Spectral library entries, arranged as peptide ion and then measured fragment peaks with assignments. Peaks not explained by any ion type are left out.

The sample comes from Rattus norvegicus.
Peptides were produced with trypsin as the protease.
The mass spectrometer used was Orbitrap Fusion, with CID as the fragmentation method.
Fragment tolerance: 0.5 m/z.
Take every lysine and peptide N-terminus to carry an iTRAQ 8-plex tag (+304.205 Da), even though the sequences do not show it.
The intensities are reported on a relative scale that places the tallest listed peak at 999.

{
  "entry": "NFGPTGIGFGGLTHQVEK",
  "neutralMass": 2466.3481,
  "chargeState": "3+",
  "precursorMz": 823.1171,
  "data": [[419.3,298,"b1+"],[451.4,389,"y1+"],[472.9,281,"y5++"],[566.4,306,"b2+"],[580.5,458,"y2+"],[623.4,227,"b3+"],[679.5,772,"y3+"],[739.0,212,"y11++"],[789.6,292,"y4-H2O+"],[804.5,454,"b5-NH3+"],[807.5,622,"y4+"],[878.6,251,"b6+"],[895.0,698,"b15++"],[923.1,233,"y15++"],[944.6,999,"y5+"],[951.5,363,"y16++"],[991.7,413,"b7+"],[1009.1,403,"b17++"],[1025.1,313,"y17++"],[1045.7,314,"y6+"],[1048.7,248,"b8+"],[1422.8,254,"b12+"]]
}
P(correct): 99%

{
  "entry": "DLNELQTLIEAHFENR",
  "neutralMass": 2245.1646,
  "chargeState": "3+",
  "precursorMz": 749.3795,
  "data": [[289.2,286,"y2+"],[420.2,349,"b1+"],[565.3,564,"y4+"],[702.4,502,"y5+"],[737.7,299,"b10++"],[773.4,710,"y6+"],[774.4,331,"y6+ isotope"],[776.5,999,"b4+"],[889.5,372,"b5+"],[902.5,827,"y7+"],[903.5,537,"y7+ isotope"],[979.6,425,"b14++"],[1015.6,702,"y8+"],[1016.5,389,"y8+ isotope"],[1118.6,272,"b7+"]]
}
P(correct): 99%

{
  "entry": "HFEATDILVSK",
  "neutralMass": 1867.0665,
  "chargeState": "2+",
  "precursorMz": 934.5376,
  "data": [[442.3,365,"b1+"],[451.3,294,"y1+"],[503.3,267,"b6++"],[538.4,537,"y2+"],[589.4,266,"b2+"],[637.4,304,"y3+"],[718.5,503,"b3+"],[750.5,354,"y4+"],[789.4,231,"b4+"],[863.6,914,"y5+"],[864.6,281,"y5+ isotope"],[890.5,246,"b5+"],[925.5,999,"prec-H2O++"],[1005.5,824,"b6+"],[1006.5,382,"b6+ isotope"],[1079.6,236,"y7+"],[1118.5,505,"b7+"],[1150.7,312,"y8+"],[1231.7,538,"b8+"],[1232.7,402,"b8+ isotope"],[1279.7,382,"y9+"],[1280.7,260,"y9+ isotope"],[1330.8,722,"b9+"],[1331.7,527,"b9+ isotope"],[1426.8,594,"y10+"],[1427.8,525,"y10+ isotope"]]
}
P(correct): 99%

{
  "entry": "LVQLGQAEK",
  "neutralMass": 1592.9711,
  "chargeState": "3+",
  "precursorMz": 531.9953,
  "data": [[390.5,123,"y4++"],[408.4,163,"b5++"],[418.4,139,"b1+"],[451.3,325,"y1+"],[472.4,285,"b6++"],[475.5,159,"y6++"],[508.0,999,"b7++"],[517.5,262,"b2+"],[518.5,105,"b2+ isotope"],[572.5,228,"b8++"],[580.5,579,"y2+"],[581.5,153,"y2+ isotope"],[645.5,344,"b3+"],[651.5,282,"y3+"],[652.5,100,"y3+ isotope"],[758.5,174,"b4+"]]
}
P(correct): 99%